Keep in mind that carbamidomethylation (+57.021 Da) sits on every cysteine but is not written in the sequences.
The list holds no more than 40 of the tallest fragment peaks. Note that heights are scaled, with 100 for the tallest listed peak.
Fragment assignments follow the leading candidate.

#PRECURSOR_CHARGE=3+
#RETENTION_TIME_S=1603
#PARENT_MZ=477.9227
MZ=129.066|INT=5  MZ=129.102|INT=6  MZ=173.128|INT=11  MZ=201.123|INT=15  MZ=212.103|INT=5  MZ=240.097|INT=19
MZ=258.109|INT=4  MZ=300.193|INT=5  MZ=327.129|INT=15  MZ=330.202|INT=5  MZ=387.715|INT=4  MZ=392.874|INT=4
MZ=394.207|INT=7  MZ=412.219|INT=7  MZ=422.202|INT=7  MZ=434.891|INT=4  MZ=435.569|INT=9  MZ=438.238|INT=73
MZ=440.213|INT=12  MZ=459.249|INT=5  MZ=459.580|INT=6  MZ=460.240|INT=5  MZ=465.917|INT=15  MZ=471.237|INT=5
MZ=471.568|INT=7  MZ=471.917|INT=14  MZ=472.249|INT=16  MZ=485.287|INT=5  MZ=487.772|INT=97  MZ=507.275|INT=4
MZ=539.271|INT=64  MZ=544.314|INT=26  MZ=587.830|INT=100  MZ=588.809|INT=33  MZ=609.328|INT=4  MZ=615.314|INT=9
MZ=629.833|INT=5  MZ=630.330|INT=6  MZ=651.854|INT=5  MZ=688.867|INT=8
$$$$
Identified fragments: y5++ 330.202, y6++ 387.715, y7++ 438.238, y8++ 487.772, y9++ 544.314, y10++ 587.830, y11++ 651.854, b2 258.109, b2-H2O 240.097, b3-H2O 327.129, b4-H2O 440.213, prec-H2O+++ 471.917, prec-NH3+++ 472.249, internal SL-CO 173.128, internal SL 201.123, internal SLV 300.193
Matches: {"EQSLVTDQLSRR": "very high"}
Mods: none; Chemical formula: C58H102N20O22; Bonds covered: 7 of 11

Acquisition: Sample conditions: run type: standard. The method of fragmentation was HCD. Source: synthetic peptides.